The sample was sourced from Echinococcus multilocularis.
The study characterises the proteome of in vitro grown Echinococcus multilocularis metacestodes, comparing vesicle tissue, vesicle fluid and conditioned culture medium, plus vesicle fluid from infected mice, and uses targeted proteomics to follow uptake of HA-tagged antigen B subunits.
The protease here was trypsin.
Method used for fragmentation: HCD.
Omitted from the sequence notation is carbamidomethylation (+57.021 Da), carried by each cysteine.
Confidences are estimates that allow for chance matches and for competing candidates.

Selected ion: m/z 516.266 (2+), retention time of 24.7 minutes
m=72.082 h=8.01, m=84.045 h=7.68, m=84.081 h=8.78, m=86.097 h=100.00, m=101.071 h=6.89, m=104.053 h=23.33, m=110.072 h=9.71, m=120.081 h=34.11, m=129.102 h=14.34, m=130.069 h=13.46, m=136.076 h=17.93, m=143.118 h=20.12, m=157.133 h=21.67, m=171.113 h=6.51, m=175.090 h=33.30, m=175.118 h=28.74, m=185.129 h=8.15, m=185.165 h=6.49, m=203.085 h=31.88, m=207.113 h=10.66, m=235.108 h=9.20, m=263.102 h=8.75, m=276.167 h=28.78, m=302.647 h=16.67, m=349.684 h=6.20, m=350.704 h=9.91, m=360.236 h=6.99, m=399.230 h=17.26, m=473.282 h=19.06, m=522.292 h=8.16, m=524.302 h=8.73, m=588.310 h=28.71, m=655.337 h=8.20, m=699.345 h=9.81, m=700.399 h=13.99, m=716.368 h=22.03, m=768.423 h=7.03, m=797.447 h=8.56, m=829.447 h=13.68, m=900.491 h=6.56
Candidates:
  MALQDLNAR: 0.90
PTMs: none | Chemical formula: C42H74N14O14S | Matched intensity: 55% | Backbone bonds with an ion: 6 of 8 | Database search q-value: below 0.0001 | From protein: Transmembrane protein 115 (EmuJ_000872800, A0A068Y8J9) | Neutral mass: 1030.517 Da
Labelled peaks:
84.045,immonium Q-NH3
86.097,immonium L/I
101.071,immonium Q
104.053,immonium M
157.133,internal AL-CO
175.090,a2+
175.118,y1+
185.129,internal AL
203.085,b2+
349.684,y6-H2O++
473.282,y4+
588.310,y5+
699.345,y6-NH3+
716.368,y6+
829.447,y7+
900.491,y8+